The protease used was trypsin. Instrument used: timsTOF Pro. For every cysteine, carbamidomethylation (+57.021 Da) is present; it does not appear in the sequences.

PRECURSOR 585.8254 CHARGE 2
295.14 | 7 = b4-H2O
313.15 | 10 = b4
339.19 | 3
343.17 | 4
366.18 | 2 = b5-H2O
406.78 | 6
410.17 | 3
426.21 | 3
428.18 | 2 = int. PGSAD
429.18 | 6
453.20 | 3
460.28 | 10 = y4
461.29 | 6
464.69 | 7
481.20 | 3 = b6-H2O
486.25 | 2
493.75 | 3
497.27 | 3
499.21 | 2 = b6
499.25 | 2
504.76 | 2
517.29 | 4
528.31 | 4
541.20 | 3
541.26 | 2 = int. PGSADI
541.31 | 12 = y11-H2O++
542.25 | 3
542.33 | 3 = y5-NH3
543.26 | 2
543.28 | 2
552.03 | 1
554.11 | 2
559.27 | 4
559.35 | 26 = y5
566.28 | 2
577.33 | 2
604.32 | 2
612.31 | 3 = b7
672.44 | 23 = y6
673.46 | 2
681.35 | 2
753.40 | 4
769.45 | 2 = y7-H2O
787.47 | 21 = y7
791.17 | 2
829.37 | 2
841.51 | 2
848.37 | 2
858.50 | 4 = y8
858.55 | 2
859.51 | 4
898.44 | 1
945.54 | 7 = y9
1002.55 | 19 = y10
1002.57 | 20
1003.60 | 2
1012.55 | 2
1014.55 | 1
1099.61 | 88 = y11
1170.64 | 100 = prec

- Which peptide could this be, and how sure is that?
  APGSADIVLTAR
Assignment confidence: 0.99

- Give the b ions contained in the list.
  b4, b6 and b7.

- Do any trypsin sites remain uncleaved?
  No site was missed.